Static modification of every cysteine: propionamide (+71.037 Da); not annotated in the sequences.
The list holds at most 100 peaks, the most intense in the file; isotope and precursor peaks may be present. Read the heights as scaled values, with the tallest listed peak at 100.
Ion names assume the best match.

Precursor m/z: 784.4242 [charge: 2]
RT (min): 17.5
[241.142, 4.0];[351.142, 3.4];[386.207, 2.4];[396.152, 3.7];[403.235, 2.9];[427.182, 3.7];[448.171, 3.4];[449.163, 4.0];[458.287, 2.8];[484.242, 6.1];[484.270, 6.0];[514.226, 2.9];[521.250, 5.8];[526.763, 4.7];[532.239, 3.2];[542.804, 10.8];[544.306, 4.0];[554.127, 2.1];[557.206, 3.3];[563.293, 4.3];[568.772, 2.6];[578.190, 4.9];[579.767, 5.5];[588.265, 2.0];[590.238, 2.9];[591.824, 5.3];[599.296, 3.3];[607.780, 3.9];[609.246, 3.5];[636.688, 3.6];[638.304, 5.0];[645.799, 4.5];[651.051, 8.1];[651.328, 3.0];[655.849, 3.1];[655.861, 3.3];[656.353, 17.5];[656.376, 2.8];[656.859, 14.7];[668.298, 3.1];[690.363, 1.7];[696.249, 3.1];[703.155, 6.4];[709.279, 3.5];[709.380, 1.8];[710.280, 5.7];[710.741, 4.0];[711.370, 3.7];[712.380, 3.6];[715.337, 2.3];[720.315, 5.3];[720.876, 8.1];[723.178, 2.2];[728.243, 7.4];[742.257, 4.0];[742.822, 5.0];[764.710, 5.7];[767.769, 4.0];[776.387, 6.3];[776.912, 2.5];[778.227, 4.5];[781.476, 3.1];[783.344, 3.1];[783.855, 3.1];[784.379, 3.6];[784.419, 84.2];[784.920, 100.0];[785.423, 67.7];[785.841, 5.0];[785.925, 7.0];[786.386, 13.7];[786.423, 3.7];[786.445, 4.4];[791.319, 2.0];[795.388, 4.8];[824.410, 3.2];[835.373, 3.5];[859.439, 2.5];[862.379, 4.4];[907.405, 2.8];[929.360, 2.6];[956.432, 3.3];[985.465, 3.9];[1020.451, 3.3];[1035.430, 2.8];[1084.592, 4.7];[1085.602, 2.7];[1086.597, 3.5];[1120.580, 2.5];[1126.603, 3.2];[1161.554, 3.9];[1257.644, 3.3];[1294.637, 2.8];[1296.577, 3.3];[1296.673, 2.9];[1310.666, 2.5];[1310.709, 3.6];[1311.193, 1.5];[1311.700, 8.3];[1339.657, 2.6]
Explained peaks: 403.235 is y3 +QQK, 859.439 is y7, 1084.592 is y9 +PK, 542.804 is y9^2+, 1310.709 is y11 +PE, 655.849 is y11^2+, 484.242 is b4, 709.380 is b6 +PK, 824.410 is b7 +D, 526.763 is b9^2+ +EV, 711.370 is b12^2+ +LQQ, 386.207 is y3-17, 563.293 is b5-18, 784.419 is p^2+, 784.920 is p^2+ isotope, 785.423 is p^2+ 2nd isotope, 785.925 is p^2+ 3rd isotope, 1085.602 is y9 isotope, 1086.597 is y9 2nd isotope
Proposed sequence: KEPEPKDEVLQQK
Probability correct: 90%
Formula: C68H114N18O24
Monoisotopic mass: 1566.8253 Da
Precursor mass error: +5.4 ppm
Matched intensity: 48%
Backbone bonds with an ion: 7 of 12
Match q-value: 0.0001
Protein: Microtubule-associated protein 1A (MAP1A, P78559)
Residues: 1358-1370
Taxon: Homo sapiens
Measured neutral mass: 1566.834 Da

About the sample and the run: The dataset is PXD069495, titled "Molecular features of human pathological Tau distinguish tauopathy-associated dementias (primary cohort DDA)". Material from Homo sapiens was analysed. Sample details: material: cerebral cortex; clinical group: Alzheimer disease; extract: sarkosyl-insoluble fraction. The proteins underwent trypsin digestion. Tandem mass spectra were obtained on timsTOF Pro.